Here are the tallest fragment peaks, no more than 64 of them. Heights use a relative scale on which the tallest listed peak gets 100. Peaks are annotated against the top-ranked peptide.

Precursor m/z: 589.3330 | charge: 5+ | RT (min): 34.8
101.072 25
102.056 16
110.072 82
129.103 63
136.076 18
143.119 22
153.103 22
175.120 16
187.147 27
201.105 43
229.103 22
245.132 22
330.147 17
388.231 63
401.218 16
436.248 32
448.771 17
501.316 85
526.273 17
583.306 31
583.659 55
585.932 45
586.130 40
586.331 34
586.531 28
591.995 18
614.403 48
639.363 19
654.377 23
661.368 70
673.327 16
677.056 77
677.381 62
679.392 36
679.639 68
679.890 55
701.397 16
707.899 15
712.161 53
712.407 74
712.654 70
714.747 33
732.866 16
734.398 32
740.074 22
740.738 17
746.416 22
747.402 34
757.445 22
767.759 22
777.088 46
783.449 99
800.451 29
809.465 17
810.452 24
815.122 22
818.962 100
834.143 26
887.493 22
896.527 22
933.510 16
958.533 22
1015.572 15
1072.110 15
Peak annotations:
175.120  y1
388.231  y3
501.316  y4
614.403  y5
896.527  y8
448.771  y8++
783.449  y14++
818.962  y15++
887.493  y16++
591.995  y16+++
958.533  y18++
639.363  y18+++
677.056  y19+++
714.747  y20+++
757.445  y21+++
800.451  y22+++
834.143  y23+++
229.103  b2
330.147  b3
673.327  b6
401.218  b7++
436.248  b12+++
734.398  b21+++
777.088  b22+++
746.416  y13-NH3++
810.452  y15-NH3++
526.273  b5-H2O
201.105  a2
585.932  p-NH3^5
101.072  Q immonium
102.056  E immonium
110.072  H immonium
586.130  p-NH3^5 13C
586.331  p-NH3^5 13C2
586.531  p-NH3^5 13C3
Sequences that fit:
1. PMTITEKILAAHAGLDRVEPGQLINVR (very high)
Mods: none | Molecular formula: C129H220N38O38S | Precursor mass error: +3.9 ppm | Explained intensity: 56% | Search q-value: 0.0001

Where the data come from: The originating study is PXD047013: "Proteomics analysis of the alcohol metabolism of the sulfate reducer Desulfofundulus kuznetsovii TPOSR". The sample was obtained from Desulfofundulus sp. TPOSR. The sample: strain: TPOSR (DSM 110707); genome: GCF_011393055.1; material: cells; treatment: lactate (20 mM) as electron donor; time: mid-exponential phase. Proteolysis: trypsin. Spectra were recorded on Orbitrap Exploris 480 using HCD fragmentation.